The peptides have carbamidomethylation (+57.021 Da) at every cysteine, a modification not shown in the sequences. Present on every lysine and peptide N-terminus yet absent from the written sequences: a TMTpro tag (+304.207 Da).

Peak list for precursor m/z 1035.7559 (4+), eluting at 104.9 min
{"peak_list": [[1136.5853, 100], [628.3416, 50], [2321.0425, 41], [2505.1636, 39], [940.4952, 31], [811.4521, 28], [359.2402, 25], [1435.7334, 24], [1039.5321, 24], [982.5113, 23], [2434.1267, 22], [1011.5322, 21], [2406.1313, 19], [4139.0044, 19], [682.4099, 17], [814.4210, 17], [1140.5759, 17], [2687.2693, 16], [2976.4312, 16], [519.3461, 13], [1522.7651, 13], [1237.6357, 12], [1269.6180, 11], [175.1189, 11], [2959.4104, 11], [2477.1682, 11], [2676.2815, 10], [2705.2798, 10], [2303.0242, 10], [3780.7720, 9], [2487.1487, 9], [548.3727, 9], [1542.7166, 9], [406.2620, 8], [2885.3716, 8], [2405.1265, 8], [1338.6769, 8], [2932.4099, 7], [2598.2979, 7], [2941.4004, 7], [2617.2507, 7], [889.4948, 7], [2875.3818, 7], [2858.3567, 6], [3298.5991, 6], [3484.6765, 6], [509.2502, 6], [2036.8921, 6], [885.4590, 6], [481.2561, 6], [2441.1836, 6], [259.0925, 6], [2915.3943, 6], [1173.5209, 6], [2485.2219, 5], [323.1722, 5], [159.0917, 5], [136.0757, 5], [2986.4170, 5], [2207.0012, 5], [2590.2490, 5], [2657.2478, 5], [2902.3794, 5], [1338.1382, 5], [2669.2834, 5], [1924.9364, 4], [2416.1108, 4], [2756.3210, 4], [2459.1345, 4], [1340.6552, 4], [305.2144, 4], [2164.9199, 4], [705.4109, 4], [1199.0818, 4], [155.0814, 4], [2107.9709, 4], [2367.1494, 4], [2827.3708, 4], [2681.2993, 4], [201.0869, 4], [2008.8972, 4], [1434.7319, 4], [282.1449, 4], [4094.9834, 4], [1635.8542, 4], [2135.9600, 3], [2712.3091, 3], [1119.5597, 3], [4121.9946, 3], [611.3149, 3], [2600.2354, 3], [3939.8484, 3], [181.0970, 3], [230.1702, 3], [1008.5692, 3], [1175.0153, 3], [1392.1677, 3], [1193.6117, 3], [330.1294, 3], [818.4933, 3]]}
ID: no peptide assigned
Precursor neutral mass: 4138.994 Da

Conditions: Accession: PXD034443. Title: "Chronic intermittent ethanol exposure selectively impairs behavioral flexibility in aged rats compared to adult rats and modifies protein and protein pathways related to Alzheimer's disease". The specimen is from Rattus norvegicus. The sample: material: hippocampus; time: young adult (8 weeks old at start); tmt mix: ethanol gavage and water gavage rats; fraction: 20. Proteins were cut into peptides with trypsin. Measured on Q Exactive HF.